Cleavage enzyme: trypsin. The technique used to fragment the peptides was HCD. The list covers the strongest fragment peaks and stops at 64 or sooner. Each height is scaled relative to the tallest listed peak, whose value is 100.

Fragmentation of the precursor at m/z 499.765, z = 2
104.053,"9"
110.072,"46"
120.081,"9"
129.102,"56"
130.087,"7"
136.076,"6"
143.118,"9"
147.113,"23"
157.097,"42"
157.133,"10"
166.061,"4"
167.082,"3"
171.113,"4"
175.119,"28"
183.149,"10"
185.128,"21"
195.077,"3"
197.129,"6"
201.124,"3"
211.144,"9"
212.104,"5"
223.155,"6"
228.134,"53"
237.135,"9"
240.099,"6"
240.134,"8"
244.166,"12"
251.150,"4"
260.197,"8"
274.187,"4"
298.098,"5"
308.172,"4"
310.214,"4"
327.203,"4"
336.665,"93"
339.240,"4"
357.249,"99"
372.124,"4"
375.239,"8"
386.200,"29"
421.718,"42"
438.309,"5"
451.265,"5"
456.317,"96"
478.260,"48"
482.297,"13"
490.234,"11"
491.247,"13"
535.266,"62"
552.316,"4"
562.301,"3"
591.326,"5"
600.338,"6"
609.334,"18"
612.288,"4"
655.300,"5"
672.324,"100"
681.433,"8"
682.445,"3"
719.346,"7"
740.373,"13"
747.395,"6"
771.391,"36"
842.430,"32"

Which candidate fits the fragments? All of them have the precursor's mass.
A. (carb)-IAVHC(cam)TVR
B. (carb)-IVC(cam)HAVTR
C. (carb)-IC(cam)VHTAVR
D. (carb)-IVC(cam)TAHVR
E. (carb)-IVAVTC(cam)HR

Option A, (carb)-IAVHC(cam)TVR.

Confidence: 0.99
Peak identities:
110.072: imm. H
129.102: a1
143.118: int. AV-CO
157.097: b1
171.113: int. AV
175.119: y1
201.124: int. TV
228.134: b2
237.135: int. VH
274.187: y2
298.098: int. HC(cam)
308.172: int. AVH
327.203: b3
336.665: y5^2
375.239: y3
386.200: y6^2
421.718: y7^2
491.247: precursor-NH3^2
535.266: y4
655.300: y5-NH3
672.324: y5
771.391: y6
842.430: y7